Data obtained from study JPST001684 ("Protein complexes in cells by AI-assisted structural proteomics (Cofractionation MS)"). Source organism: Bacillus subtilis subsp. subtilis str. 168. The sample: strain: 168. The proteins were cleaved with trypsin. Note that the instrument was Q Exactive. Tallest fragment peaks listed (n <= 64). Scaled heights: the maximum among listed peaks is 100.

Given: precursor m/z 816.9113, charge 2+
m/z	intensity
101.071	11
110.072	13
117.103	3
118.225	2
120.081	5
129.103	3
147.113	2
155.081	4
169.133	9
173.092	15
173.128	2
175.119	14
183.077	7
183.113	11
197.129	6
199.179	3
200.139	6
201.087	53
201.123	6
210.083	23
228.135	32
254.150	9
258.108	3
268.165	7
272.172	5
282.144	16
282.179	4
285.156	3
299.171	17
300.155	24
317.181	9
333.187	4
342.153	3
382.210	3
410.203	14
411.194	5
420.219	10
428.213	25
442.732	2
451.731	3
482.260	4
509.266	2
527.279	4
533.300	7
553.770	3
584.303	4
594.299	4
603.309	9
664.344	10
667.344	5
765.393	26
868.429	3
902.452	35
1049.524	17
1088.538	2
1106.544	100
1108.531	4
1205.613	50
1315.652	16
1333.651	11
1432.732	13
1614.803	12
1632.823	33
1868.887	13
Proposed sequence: EAVQVGFHTMLSSAR (confidence 99%)
PTMs: none
Elemental formula: C70H113N21O22S
Monoisotopic mass: 1631.8090 Da
Precursor error: -0.6 ppm
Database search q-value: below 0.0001
Protein match: 6-phospho-beta-glucosidase GmuD (gmuD, O05508)
Location: 193-207
Species: Bacillus subtilis
Ion assignments:
m/z 175.119: y1
m/z 333.187: y3
m/z 420.219: y4
m/z 533.300: y5
m/z 664.344: y6
m/z 765.393: y7
m/z 902.452: y8
m/z 451.731: y8^2
m/z 1049.524: y9
m/z 1106.544: y10
m/z 553.770: y10^2
m/z 1205.613: y11
m/z 603.309: y11^2
m/z 1333.651: y12
m/z 667.344: y12^2
m/z 1432.732: y13
m/z 201.087: b2
m/z 300.155: b3
m/z 428.213: b4
m/z 527.279: b5
m/z 584.303: b6
m/z 868.429: b8
m/z 1088.538: y10-H2O
m/z 594.299: y11-H2O^2
m/z 1315.652: y12-H2O
m/z 183.077: b2-H2O
m/z 282.144: b3-H2O
m/z 410.203: b4-H2O
m/z 411.194: b4-NH3
m/z 509.266: b5-H2O
m/z 173.092: a2
m/z 1632.823: parent
m/z 173.128: internal-LS-CO
m/z 183.113: internal-LS-H2O
m/z 200.139: internal-VQ-CO
m/z 201.123: internal-LS
m/z 228.135: internal-VQ
m/z 285.156: internal-QVG
m/z 299.171: internal-AVQ
m/z 342.153: internal-GFH
m/z 101.071: imm Q
m/z 110.072: imm H
m/z 120.081: imm F